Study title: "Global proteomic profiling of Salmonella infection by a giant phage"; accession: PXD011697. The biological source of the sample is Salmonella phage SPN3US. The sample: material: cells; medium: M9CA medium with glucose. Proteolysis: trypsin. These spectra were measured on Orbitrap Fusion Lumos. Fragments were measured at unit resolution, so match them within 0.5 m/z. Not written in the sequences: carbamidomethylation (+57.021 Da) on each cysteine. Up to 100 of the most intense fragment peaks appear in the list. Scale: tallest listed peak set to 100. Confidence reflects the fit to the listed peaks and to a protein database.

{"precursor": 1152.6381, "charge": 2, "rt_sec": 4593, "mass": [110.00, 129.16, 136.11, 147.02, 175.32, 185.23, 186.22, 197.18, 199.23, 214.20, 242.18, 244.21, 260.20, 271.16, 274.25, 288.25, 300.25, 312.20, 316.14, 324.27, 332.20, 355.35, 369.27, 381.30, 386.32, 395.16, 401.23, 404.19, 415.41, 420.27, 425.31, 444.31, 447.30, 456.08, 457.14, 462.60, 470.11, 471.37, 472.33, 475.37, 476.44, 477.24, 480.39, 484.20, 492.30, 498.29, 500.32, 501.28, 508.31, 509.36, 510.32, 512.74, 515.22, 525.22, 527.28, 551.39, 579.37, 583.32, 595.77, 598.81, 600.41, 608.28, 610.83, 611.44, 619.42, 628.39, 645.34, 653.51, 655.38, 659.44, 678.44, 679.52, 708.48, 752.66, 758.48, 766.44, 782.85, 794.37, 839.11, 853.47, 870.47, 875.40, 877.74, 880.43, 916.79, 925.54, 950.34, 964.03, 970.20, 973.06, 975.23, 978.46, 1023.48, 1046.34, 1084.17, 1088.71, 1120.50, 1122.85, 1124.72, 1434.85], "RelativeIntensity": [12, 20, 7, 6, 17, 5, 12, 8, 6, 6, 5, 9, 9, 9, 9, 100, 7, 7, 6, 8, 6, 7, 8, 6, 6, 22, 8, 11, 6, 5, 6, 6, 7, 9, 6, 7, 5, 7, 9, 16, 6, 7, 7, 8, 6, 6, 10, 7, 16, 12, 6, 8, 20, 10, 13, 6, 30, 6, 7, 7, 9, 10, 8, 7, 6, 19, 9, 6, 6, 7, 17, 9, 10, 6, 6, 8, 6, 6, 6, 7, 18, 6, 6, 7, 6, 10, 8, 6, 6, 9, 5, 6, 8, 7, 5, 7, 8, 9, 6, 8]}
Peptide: NVDDALKNPNVTSVEHVIVLK
Chance of being right: 90%
Runners-up: none
Modified residues: none
Intensity explained: 21%
Peaks accounted for:
129.16: y1-H2O+
515.22: b5+
628.39: b6+
870.47: b8+
110.00: H immonium
186.22: a2+
708.48: y6+
260.20: y2+
472.33: y4+
197.18: b2-NH3+
1434.85: y13+
853.47: b8-NH3+
312.20: b3-NH3+
444.31: b4+
214.20: b2+
147.02: y1+
1124.72: y10+
839.11: y15++
498.29: b5-NH3+
242.18: y2-H2O+